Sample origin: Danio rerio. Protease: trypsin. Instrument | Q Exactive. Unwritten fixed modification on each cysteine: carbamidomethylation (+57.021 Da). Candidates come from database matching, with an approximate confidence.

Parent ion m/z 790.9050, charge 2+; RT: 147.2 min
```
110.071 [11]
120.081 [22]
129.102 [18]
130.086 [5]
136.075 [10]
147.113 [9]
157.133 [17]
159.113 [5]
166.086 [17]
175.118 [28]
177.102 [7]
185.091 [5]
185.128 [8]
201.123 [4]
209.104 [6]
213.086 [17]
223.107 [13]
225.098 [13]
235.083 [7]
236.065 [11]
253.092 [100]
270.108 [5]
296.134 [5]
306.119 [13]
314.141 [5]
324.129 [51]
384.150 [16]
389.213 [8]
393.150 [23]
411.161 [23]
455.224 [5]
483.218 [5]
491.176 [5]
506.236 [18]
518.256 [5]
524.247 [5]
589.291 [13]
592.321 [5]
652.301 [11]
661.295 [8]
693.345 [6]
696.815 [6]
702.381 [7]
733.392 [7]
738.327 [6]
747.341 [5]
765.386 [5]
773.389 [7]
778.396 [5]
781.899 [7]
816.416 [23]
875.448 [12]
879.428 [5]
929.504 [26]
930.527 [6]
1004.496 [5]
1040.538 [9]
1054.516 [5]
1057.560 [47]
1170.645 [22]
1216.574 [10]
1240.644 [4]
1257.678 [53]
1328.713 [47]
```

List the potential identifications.
DHASIQINIAEVDR (99%)

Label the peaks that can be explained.
| m/z | ion |
|---|---|
| 175.12 | y1 |
| 389.21 | y3 |
| 518.26 | y4 |
| 589.29 | y5 |
| 702.38 | y6 |
| 816.42 | y7 |
| 929.50 | y8 |
| 1057.56 | y9 |
| 1170.65 | y10 |
| 1257.68 | y11 |
| 1328.71 | y12 |
| 733.39 | y13(2+) |
| 253.09 | b2 |
| 324.13 | b3 |
| 411.16 | b4 |
| 524.25 | b5 |
| 652.30 | b6 |
| 765.39 | b7 |
| 879.43 | b8 |
| 1040.54 | y9-NH3 |
| 1240.64 | y11-NH3 |
| 235.08 | b2-H2O |
| 306.12 | b3-H2O |
| 393.15 | b4-H2O |
| 506.24 | b5-H2O |
| 225.10 | a2 |
| 296.13 | a3 |
| 781.90 | precursor-H2O(2+) |
| 157.13 | internal-IA-CO |
| 185.13 | internal-IA |
| 201.12 | internal-SI |
| 209.10 | internal-HA |
| 110.07 | imm. H |

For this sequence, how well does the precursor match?
The calculated m/z equals 790.9050; accordingly, the error equals 0.0 ppm.

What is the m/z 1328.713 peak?
Assignment for m/z 1328.713: y12, i.e. the last 12 residues (ASIQINIAEVDR), charge 1+.